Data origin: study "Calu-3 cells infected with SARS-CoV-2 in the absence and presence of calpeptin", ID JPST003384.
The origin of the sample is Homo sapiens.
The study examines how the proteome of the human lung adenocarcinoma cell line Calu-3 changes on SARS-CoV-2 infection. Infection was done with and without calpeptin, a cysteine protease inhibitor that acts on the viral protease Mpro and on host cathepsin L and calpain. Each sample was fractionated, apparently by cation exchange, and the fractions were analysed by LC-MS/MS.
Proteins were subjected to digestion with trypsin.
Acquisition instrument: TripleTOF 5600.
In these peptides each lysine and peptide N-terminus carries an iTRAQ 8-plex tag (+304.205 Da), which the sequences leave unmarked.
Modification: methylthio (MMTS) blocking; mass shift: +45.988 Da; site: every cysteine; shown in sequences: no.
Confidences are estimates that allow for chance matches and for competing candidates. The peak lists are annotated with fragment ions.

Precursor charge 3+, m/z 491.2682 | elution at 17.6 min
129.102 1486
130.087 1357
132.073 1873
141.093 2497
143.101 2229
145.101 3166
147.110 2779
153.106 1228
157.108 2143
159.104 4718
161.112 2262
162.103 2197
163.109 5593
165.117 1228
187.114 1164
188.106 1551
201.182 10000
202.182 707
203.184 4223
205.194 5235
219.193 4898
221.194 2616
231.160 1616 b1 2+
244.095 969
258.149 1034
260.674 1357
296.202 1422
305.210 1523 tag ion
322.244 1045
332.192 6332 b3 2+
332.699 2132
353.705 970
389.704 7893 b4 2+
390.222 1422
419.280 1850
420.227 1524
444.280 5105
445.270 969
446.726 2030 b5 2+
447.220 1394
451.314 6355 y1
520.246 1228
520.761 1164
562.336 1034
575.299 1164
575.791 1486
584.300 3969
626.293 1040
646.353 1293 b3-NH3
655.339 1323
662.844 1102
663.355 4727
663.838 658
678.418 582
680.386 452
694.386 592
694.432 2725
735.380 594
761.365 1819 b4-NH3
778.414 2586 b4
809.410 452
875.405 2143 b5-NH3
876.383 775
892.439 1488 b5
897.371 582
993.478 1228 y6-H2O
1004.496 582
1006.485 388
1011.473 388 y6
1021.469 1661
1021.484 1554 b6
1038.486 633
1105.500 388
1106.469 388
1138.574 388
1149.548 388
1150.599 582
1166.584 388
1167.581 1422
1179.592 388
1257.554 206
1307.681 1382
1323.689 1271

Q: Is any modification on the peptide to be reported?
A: Negative.

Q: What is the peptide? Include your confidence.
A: RSDDNEK
Reliability: very likely, 90%

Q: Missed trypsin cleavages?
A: It contains 1, located after R1.

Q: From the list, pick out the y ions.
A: y1 and y6.

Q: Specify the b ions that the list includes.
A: b1, b3, b4, b5 and b6.

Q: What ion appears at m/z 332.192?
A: For m/z 332.192, the assignment is b3 2+: the first 3 residues (RSD), charge 2+.